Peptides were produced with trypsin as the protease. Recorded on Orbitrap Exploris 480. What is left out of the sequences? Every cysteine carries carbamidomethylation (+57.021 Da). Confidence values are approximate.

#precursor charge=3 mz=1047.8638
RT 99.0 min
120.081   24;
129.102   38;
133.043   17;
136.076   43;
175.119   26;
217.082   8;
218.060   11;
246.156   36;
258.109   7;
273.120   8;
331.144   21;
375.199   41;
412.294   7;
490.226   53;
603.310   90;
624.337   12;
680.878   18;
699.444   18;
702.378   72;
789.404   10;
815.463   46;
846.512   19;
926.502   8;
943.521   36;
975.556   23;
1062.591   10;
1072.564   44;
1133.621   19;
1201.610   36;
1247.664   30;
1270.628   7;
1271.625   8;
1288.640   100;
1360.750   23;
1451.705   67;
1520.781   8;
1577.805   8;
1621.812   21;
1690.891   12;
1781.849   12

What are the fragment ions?
y1 = 175.119, y2 = 246.156, y3 = 375.199, y4 = 490.226, y5 = 603.310, y6 = 702.378, y7 = 815.463, y8 = 943.521, y9 = 1072.564, y10 = 1201.610, y11 = 1288.640, y12 = 1451.705, y14 = 1621.812, y15 = 1781.849, b4 = 412.294, b7 = 699.444, b8 = 846.512, b9 = 975.556, b10 = 1062.591, b11 = 1133.621, b12 = 1247.664, b12^2+ = 624.337, b13 = 1360.750, b13^2+ = 680.878, b14 = 1520.781, b15 = 1577.805, b15^2+ = 789.404, b16 = 1690.891, y8-17 = 926.502, y11-18 = 1270.628, y11-17 = 1271.625, internal ES = 217.082, internal CG = 218.060, internal EQ = 258.109, internal SAN = 273.120, internal LCG = 331.144, imm. F = 120.081, imm. C(cam) = 133.043, imm. Y = 136.076

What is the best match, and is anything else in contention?
KLGLSSLFESANLCGLYSEEQLVLDEAR, probability 99%

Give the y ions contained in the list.
y1, y2, y3, y4, y5, y6, y7, y8, y9, y10, y11, y12, y14 and y15.